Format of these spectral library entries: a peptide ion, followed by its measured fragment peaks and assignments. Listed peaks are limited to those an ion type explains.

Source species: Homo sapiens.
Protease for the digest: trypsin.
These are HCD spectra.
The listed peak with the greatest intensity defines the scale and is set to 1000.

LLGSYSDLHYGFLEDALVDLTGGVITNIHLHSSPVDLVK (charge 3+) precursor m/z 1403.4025
- 199.180, 259 = a2
- 359.265, 581 = y3
- 474.291, 300 = y4
- 616.348, 206 = y11++
- 670.412, 612 = y6
- 736.352, 414 = b7
- 757.446, 373 = y7
- 780.430, 216 = y14++
- 836.972, 246 = y15++
- 844.476, 600 = y8
- 891.423, 338 = b16++
- 943.528, 272 = y18++
- 958.498, 230 = a9
- 981.536, 1000 = y9
- 986.495, 907 = b9
- 994.052, 210 = y19++
- 1050.597, 397 = y20++
- 1055.012, 228 = b19++
- 1094.620, 472 = y10
- 1108.107, 242 = y21++
- 1149.555, 677 = b10
- 1231.678, 704 = y11
- 1353.648, 266 = b12
- 1397.388, 237 = p-H2O+++
- 1397.727, 674 = p-NH3+++
- 1458.804, 255 = y13
- 1530.324, 350 = y29++
- 1559.850, 531 = y14
- 1611.854, 299 = y30++
- 1672.930, 442 = y15
- 1680.389, 303 = y31++
- 1710.800, 299 = b15
- 1886.049, 296 = y18
- 2109.014, 219 = b19
Estimated confidence: 0.99

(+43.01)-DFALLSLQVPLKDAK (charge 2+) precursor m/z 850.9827
- 120.081, 408 = imm. F
- 129.102, 170 = y1-H2O
- 130.086, 21 = y1-NH3
- 147.112, 32 = y1
- 201.122, 26 = y2-NH3
- 211.143, 32 = int. PL
- 218.149, 86 = y2
- 219.112, 21 = int. FA
- 306.108, 585 = b2
- 329.184, 25 = int. SLQ
- 333.176, 111 = y3
- 339.240, 100 = int. PLK
- 349.152, 30 = a3
- 377.145, 1000 = b3
- 454.268, 39 = int. PLKD
- 461.274, 63 = y4
- 490.229, 248 = b4
- 525.302, 36 = int. PLKDA
- 653.397, 34 = y6-H2O
- 671.407, 434 = y6
- 770.479, 66 = y7
- 881.510, 36 = y8-NH3
- 898.529, 27 = y8
- 1011.621, 62 = y9
- 1098.647, 129 = y10
- 1211.735, 75 = y11
Estimated confidence: 0.99